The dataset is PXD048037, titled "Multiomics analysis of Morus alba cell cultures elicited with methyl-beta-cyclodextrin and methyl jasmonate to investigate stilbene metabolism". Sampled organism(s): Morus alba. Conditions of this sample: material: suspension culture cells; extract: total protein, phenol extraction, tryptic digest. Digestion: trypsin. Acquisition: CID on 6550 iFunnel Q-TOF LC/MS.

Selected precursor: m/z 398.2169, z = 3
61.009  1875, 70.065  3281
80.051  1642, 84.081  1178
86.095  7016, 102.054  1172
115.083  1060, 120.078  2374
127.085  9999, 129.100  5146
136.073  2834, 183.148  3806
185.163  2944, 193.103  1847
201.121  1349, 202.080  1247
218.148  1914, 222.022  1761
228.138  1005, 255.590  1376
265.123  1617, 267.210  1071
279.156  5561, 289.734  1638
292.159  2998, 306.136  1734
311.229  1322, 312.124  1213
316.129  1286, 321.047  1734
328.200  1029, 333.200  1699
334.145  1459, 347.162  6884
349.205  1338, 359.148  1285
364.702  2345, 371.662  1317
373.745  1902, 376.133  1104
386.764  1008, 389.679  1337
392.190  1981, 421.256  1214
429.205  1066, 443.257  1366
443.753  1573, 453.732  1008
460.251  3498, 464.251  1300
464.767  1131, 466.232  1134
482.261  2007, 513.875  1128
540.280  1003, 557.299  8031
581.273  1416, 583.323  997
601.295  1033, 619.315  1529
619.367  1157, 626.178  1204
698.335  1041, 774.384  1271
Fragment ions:
- y3, 347.16
- y4, 460.25
- y5, 557.30
- y5++, 279.16
- y6++, 364.70
- y7++, 421.26
- y8++, 464.77
- b2, 265.12
- y5-NH3, 540.28
- b3-H2O, 334.15
- b5-NH3, 619.32
- immonium P, 70.07
- immonium L/I, 86.10
- immonium Y, 136.07
Top candidate: YTSIK[+43.0058]PLGDR
Chance of being right: 90%
Modifications: carbamylation on K5
Mass error: +3.4 ppm
Bond coverage: 6 of 9
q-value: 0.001
Source protein: 20 kDa chaperonin, chloroplastic (L484_004086, W9R4V1)
Protein positions: 61-70
Neutral mass: 1191.629 Da
Residues the ladder does not order: Y1-T2, G8-R10